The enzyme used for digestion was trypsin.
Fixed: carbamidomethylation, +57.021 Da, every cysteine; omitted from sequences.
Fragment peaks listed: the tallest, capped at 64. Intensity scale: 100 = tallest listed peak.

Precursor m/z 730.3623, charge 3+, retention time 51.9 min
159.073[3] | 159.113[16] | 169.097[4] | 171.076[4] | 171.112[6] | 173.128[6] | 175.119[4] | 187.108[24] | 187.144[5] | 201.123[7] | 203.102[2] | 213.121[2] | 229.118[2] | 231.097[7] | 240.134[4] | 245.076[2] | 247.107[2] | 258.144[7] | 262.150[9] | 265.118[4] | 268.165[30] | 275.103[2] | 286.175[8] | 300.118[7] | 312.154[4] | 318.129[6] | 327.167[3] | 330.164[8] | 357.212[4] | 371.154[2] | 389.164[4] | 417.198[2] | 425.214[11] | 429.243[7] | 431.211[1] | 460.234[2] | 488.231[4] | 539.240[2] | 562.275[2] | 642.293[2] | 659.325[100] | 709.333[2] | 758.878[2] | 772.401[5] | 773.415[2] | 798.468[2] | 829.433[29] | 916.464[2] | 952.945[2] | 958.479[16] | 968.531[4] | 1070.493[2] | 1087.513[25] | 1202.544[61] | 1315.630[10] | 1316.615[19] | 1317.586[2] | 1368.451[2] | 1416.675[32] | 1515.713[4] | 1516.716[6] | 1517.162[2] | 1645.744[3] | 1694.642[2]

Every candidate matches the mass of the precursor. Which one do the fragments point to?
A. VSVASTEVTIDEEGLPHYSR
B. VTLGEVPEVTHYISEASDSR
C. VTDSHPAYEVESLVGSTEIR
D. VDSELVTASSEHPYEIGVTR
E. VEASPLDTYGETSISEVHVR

Option: A; peptide: VSVASTEVTIDEEGLPHYSR. Count the b and y ions that match: 16 for A, 3 for B, 2 for C, 2 for D and 2 for E.

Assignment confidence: almost certain
Identified fragments:
159.113 a2
169.097 b2-H2O
171.112 int(VA)
173.128 int(VT-CO)
175.119 y1
187.108 b2
201.123 int(VT)
203.102 int(TE-CO)
229.118 int(EV)
231.097 int(TE)
240.134 int(SVA-H2O)
245.076 int(DE)
258.144 int(SVA)
262.150 y2
268.165 b3-H2O
286.175 b3
300.118 int(STE-H2O)
318.129 int(STE)
330.164 y5++
357.212 b4
389.164 int(ASTE)
417.198 int(STEV)
425.214 y3
431.211 int(TEVT)
562.275 y4
642.293 y5-NH3
659.325 y5
772.401 y6
829.433 y7
958.479 y8
1070.493 y9-NH3
1087.513 y9
1202.544 y10
1315.630 y11
1416.675 y12